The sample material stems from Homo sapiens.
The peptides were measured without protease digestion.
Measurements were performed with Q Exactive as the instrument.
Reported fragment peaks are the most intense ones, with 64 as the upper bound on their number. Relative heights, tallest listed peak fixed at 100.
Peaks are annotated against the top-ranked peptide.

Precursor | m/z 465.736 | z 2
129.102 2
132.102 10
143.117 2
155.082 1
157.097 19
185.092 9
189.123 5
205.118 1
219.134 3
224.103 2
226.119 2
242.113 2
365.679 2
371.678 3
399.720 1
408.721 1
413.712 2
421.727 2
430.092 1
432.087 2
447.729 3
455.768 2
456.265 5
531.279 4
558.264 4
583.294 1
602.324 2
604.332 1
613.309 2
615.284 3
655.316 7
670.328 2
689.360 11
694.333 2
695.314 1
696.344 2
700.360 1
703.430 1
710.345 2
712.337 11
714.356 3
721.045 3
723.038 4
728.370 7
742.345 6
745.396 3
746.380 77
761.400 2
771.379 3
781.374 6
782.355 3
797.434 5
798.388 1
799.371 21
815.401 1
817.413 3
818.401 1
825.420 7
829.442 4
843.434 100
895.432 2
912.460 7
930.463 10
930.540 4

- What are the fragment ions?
  y1 132.102, y2 189.123, y5 602.324, y6 689.360, y7 746.380, y8 843.434, b2 185.092, b3 242.113, b6 613.309, b7 742.345, b7++ 371.678, b8 799.371, y7-H2O 728.370, y8-H2O 825.420, y8-NH3++ 413.712, b3-H2O 224.103, a2 157.097, a7 714.356, a8 771.379, precursor 930.463, int. PG 155.082, int. PGSRQE 655.316

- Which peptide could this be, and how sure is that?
    SPGSRQEGL (prob. 99%)

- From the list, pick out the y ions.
  y1, y2, y5, y6, y7 and y8.

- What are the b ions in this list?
  b2, b3, b6, b7 and b8.

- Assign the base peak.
  m/z 843.434 corresponds to y8, i.e. the last 8 residues (PGSRQEGL), charge 1+.

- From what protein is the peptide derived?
  Endoribonuclease ZC3H12A (ZC3H12A, Q5D1E8), residues 386 to 394.